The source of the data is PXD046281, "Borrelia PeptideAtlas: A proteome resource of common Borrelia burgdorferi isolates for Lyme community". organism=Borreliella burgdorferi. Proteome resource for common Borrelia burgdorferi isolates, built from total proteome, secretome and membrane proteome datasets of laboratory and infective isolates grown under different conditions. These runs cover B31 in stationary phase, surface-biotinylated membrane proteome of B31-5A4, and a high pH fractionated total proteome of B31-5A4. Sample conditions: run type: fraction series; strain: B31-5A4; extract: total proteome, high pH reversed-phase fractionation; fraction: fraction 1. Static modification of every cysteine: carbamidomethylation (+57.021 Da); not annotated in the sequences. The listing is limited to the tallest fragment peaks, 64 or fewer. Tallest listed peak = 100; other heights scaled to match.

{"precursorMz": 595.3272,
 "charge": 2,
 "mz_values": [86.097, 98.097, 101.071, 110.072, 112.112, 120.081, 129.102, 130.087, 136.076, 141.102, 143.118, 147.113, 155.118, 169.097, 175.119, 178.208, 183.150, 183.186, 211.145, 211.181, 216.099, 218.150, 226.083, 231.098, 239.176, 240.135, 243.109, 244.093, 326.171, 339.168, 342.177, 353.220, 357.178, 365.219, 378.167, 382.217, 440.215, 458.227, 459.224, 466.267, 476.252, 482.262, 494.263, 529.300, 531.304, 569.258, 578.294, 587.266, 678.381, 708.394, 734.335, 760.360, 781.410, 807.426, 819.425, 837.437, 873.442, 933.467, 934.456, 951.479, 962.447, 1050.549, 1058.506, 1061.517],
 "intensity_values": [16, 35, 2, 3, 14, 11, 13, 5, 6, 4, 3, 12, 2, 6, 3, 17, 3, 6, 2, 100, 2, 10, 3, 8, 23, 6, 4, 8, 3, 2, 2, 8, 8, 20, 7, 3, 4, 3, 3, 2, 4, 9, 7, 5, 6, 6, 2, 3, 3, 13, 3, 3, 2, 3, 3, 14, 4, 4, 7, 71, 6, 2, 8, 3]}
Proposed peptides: unknown